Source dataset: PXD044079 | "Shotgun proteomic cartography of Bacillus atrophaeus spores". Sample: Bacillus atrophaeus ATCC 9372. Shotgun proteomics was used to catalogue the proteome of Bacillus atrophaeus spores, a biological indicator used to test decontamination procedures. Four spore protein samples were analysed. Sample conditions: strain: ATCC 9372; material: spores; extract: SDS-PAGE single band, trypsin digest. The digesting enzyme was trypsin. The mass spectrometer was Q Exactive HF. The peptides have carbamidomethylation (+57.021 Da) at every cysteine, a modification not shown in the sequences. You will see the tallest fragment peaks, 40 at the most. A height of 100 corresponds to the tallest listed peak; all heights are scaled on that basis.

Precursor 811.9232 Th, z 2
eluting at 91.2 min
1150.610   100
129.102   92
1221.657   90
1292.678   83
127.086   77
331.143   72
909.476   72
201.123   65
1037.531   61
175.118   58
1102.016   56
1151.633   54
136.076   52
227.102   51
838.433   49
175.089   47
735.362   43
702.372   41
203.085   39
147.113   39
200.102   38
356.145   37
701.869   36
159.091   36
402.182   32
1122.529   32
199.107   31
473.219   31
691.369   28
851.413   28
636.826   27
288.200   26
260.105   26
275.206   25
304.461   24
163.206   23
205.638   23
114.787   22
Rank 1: AMQAALQAFETWKK 99%
Molecular formula: C74H115N19O20S | Mass error: +2.0 ppm | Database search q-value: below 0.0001 | Protein match: 1-pyrroline-5-carboxylate dehydrogenase (rocA, A0ABM5LUC8) | Residues: 78-91 | Measured neutral mass: 1621.832 Da
Fragment assignments: 129.102 -> y1-H2O+ | 147.113 -> y1+ | 159.091 -> immonium W | 175.089 -> a2+ | 200.102 -> internal-QA | 203.085 -> b2+ | 260.105 -> internal-MQ | 275.206 -> y2+ | 331.143 -> b3+ | 402.182 -> b4+ | 473.219 -> b5+ | 691.369 -> y5+ | 701.869 -> y12-H2O++ | 702.372 -> y12-NH3++ | 838.433 -> y6+ | 909.476 -> y7+ | 1037.531 -> y8+ | 1150.610 -> y9+ | 1221.657 -> y10+ | 1292.678 -> y11+